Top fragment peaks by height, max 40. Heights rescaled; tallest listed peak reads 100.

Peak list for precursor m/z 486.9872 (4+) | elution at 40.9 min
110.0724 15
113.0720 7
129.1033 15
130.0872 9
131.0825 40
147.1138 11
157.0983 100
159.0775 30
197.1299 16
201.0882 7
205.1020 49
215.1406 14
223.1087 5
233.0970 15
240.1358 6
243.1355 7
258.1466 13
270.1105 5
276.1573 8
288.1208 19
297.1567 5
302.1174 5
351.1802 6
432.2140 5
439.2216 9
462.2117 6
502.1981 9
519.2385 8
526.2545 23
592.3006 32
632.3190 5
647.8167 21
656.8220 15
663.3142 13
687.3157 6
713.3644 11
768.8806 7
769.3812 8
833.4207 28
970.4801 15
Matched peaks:
* 110.0724 = immonium H
* 129.1033 = y1-18
* 130.0872 = y1-17
* 131.0825 = internal SA-28
* 147.1138 = y1
* 157.0983 = internal GV
* 159.0775 = internal SA
* 201.0882 = internal AQ[+0.9840]
* 205.1020 = a2
* 215.1406 = internal Q[+0.9840]I-28
* 233.0970 = b2
* 243.1355 = internal Q[+0.9840]I
* 258.1466 = y2-18
* 270.1105 = internal SAQ[+0.9840]-18
* 276.1573 = y2
* 288.1208 = internal SAQ[+0.9840]
* 302.1174 = b3-18
* 351.1802 = internal GGVH
* 439.2216 = y3
* 502.1981 = b5-18
* 526.2545 = y4
* 592.3006 = y11(2+)
* 647.8167 = y12-18(2+)
* 656.8220 = y12(2+)
* 663.3142 = y5
* 713.3644 = y13(2+)
* 768.8806 = y14-18(2+)
* 769.3812 = y14-18(2+) M+1
* 833.4207 = y7
* 970.4801 = y8
Top hit: TMSAQ[+0.9840]IEGGVHGLHSYEK
How sure: very likely
Not ruled out: TMSAQIEGGVHGLHSYEK at M+1 [long shot]
Either deamidation, or the instrument picked a heavier isotope.
Calculated mass: 1943.9047 Da; Backbone bonds with an ion: 11 of 17; From protein: Inosine-5'-monophosphate dehydrogenase 1 (IMPDH1, P20839); Residues: 494-511

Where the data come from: Sample from Homo sapiens. Cleaved with trypsin. Method used for fragmentation: HCD.